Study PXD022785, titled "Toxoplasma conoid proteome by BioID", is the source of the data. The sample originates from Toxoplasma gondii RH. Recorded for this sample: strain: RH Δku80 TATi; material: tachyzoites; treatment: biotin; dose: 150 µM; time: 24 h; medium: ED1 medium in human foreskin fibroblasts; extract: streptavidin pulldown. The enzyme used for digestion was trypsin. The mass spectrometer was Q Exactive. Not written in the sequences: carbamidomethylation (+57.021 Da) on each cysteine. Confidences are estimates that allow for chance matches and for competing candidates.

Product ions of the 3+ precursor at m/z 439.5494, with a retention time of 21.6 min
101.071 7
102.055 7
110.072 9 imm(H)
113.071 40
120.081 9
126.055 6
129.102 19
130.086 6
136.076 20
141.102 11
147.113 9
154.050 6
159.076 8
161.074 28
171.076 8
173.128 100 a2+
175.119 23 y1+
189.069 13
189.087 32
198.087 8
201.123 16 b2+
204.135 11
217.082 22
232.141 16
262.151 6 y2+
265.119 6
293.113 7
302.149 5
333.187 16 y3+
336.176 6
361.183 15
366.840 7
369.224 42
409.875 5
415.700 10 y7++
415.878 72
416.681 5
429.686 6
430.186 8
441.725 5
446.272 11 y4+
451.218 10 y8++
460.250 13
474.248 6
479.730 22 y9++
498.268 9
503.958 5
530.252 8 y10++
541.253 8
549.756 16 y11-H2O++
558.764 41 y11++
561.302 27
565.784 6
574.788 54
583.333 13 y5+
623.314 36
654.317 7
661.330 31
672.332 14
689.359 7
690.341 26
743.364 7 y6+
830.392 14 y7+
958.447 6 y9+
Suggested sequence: SLGTGASCHLASR
Confidence: almost certain
Lower-ranked matches: none
Elemental formula: C52H89N19O19S
Theoretical neutral mass: 1315.6303 Da
Mass error: -3.0 ppm
Backbone bonds with an ion: 11 of 12
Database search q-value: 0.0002
From protein: Abhydrolase domain-containing protein (BN1205_072350, B9QAR9)
Protein's organism: Toxoplasma gondii
Measured neutral mass: 1315.626 Da